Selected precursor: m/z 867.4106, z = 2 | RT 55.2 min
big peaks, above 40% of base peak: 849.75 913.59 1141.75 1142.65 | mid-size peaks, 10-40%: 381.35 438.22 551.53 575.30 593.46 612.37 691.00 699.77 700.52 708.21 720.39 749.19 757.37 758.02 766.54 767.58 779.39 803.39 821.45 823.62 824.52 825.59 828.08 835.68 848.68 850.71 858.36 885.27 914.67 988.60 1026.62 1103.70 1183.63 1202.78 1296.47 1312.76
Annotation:
ion	m/z
y3	438.22
y4	551.53
b6-H2O	575.30
b6	593.46
y12-H2O++	691.00
b7	708.21
y13++	757.37
y6	766.54
y6 iso1	767.58
b8-H2O	803.39
b8	821.45
precursor-H2O++	858.36
y7	913.59
y7 iso1	914.67
y8	1026.62
y9	1141.75
y9 iso1	1142.65
b11	1183.63
Sequences that fit: {"GYDSGIDIM(ox)SQLYQK": 0.90}
PTMs: oxidation on M9
Monoisotopic mass: 1732.7978 Da
Cleavages seen: 7 of 14
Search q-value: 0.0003
From protein: Transposase, YhgA-like (SAMN02745229_01718, A0A1M5YUG2)
Species: Butyrivibrio fibrisolvens
Measured neutral mass: 1732.807 Da
Order not fixed by the main ion series: G1-Y2, D3-I6, S10-Q11, Y13-K15

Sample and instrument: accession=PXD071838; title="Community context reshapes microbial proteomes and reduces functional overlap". Enzyme used for proteolysis: trypsin. Tandem mass spectra were obtained by CID. Low-resolution MS/MS; allow 0.5 m/z on fragment masses.